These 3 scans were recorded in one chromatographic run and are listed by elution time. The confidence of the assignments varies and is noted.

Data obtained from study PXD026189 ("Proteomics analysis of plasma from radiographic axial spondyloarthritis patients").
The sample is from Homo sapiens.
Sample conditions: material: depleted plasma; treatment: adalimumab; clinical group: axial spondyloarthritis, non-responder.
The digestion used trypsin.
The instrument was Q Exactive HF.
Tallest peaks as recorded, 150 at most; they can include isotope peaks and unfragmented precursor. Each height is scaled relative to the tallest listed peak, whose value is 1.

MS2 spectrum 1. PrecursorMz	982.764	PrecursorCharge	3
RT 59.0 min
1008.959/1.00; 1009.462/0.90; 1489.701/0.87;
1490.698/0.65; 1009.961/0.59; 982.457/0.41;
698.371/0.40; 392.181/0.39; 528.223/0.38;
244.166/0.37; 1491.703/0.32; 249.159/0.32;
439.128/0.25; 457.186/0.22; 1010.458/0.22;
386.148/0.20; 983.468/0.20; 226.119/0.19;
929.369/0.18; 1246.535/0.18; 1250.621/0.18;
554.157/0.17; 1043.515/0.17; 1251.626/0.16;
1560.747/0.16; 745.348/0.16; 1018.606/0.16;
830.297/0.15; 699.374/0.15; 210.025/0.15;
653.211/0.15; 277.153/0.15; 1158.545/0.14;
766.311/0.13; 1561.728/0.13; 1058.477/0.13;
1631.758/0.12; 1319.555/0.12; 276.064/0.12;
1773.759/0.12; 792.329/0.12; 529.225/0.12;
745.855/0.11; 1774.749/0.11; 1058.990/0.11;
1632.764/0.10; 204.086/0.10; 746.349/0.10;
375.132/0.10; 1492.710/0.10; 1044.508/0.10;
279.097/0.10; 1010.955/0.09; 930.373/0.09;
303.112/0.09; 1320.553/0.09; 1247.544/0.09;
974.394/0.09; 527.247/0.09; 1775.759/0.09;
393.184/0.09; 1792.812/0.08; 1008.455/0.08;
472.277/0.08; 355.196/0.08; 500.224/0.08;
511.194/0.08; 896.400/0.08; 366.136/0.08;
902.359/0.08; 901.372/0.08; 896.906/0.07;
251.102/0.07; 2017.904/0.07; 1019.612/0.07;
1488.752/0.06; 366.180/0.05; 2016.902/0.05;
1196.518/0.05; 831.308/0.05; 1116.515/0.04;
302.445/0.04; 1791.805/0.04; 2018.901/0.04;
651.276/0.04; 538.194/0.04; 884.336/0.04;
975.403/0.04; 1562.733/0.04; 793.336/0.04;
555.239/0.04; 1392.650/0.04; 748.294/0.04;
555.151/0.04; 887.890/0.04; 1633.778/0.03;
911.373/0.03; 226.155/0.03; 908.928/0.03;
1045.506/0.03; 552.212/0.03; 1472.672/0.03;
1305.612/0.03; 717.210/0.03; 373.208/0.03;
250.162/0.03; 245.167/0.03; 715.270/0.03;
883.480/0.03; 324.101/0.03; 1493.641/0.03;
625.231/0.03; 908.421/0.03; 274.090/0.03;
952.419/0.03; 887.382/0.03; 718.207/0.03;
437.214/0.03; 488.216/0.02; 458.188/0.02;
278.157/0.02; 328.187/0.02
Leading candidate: LYDYC[Carbamidomethyl]DVPQC[Carbamidomethyl]AAPSFDC[Carbamidomethyl]GKPQ[Deamidated]VEPK with an M+1 precursor (strong)
Fragment ions:
  1008.959 y18++
  1009.462 y18++ 13C
  1489.701 y13+
  1490.698 y13+ 13C
  1009.961 y18++ 13C2
  698.371 y6+
  392.181 b3+
  528.223 PQC[Carbamidomethyl]AA internal
  244.166 y2+
  1491.703 y13+ 13C2
  249.159 a2+
  439.128 DYC[Carbamidomethyl] internal
  457.186 PQC[Carbamidomethyl]A internal
  1010.458 y18++ 13C3
  386.148 PQC[Carbamidomethyl] internal
  226.119 PQ internal
  929.369 b7+
  554.157 DYC[Carbamidomethyl]D internal
  1043.515 y9+
  1560.747 y14+
  745.348 y13++
  830.297 b6+
  699.374 y6+ 13C
  277.153 b2+
  1158.545 y10+
  1058.477 y19++
  1631.758 y15+
  276.064 C[Carbamidomethyl]D internal
  1773.759 y16-H2O+
  529.225 PQC[Carbamidomethyl]AA internal 13C
  745.855 y13++ 13C
  1774.749 y16-H2O+ 13C
  1632.764 y15+ 13C
  375.132 C[Carbamidomethyl]DV internal
  1492.710 y13+ 13C3
  279.097 YD internal
  930.373 b7+ 13C
  303.112 C[Carbamidomethyl]AA internal
  527.247 a4+
  1775.759 y16-H2O+ 13C2
  393.184 b3+ 13C
  1792.812 y16+ 13C
  472.277 y4+
  355.196 y3-H2O+
  896.400 y16++
  901.372 a7+
  896.906 y16++ 13C
  251.102 YD-CO internal
  2017.904 y18+ 13C
  2016.902 y18+
  831.308 b6+ 13C
  1791.805 y16+
  2018.901 y18+ 13C2
  538.194 YC[Carbamidomethyl]DV internal
  555.239 b4+
  1392.650 y12+
  887.890 y16-NH3++
  1633.778 y15+ 13C2
  911.373 b7-H2O+
  226.155 y2-H2O+
  1472.672 y13-NH3+
  1305.612 y11+
  373.208 y3+
  250.162 a2+ 13C
  245.167 y2+ 13C
  715.270 b5+
  883.480 y8+
  324.101 YC[Carbamidomethyl] internal
  887.382 y16-H2O++
  458.188 PQC[Carbamidomethyl]A internal 13C
  278.157 b2+ 13C

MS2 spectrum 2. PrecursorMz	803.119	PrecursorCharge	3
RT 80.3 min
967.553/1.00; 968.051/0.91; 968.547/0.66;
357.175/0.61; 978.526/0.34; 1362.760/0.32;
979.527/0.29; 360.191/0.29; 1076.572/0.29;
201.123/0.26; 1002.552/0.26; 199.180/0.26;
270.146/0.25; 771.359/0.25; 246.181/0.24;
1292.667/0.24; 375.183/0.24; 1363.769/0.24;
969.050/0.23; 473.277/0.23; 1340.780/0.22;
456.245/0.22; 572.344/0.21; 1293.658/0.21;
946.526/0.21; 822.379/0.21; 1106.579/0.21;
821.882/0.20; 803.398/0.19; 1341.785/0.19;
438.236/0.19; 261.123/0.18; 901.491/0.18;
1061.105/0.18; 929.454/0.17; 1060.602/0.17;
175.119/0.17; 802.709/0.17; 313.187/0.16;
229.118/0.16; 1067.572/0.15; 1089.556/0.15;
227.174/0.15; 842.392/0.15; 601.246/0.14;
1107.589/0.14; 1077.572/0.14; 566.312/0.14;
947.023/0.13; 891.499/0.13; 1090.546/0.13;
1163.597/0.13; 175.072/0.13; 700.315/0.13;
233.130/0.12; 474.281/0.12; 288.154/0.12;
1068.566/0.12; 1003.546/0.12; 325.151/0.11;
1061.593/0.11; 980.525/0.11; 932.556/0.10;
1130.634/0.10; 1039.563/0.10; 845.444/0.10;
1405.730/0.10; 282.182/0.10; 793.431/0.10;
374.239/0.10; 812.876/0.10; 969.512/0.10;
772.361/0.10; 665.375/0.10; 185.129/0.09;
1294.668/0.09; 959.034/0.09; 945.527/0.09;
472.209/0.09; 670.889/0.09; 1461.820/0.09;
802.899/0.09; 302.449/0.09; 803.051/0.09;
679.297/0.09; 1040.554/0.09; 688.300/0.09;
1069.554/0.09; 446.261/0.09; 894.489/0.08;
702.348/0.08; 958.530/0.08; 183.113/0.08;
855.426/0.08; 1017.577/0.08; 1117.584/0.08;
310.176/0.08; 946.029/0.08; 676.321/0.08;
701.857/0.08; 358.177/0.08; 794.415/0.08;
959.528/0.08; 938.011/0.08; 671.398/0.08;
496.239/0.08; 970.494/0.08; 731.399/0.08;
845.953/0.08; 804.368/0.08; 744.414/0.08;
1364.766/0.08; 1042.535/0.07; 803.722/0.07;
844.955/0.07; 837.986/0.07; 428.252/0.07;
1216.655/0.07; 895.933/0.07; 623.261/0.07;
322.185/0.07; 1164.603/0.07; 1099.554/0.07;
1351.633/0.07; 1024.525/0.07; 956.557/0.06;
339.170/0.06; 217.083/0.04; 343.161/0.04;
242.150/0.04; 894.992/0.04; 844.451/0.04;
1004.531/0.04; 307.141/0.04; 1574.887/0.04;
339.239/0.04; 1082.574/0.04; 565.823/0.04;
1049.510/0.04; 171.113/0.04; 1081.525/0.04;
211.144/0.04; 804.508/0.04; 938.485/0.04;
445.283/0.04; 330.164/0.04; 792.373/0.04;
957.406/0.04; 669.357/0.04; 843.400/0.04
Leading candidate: not identified

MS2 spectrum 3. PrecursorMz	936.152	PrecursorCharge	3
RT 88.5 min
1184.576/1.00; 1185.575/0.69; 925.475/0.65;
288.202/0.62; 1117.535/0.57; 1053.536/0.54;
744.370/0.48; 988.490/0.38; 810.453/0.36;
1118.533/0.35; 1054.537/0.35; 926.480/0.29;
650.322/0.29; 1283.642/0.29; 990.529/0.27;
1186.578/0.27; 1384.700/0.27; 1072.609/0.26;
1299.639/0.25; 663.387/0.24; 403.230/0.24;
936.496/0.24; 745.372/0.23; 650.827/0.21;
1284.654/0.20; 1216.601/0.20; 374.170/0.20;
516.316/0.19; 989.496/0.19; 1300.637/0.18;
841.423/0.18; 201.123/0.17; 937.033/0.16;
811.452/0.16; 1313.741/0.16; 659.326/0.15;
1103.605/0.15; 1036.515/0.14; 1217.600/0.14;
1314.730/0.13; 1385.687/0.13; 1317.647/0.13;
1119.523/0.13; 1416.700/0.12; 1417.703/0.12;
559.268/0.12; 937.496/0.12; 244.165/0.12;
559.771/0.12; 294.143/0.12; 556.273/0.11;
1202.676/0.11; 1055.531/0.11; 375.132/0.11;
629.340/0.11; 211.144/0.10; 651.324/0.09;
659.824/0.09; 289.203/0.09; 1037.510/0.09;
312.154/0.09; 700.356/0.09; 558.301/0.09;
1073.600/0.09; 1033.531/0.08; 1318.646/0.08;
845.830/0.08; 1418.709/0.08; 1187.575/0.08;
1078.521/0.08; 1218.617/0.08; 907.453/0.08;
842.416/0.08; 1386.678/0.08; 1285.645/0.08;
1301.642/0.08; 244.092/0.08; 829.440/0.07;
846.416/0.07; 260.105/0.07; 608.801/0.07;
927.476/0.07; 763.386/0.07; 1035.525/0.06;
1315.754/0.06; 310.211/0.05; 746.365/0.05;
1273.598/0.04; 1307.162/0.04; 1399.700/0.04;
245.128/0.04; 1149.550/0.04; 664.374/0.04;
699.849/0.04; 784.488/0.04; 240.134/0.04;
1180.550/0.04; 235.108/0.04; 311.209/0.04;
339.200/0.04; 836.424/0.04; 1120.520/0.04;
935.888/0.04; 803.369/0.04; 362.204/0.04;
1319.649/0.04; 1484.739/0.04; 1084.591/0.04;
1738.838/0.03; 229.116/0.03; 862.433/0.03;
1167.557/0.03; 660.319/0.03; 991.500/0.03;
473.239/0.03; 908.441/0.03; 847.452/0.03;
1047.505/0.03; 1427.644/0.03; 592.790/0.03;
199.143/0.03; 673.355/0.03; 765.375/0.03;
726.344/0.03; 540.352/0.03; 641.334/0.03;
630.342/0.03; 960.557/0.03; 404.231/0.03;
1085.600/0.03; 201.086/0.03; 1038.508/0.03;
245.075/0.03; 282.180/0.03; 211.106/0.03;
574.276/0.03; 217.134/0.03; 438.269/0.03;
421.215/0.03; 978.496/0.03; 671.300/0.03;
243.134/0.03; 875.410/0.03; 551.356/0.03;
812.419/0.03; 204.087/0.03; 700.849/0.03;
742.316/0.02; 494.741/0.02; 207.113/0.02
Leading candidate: unknown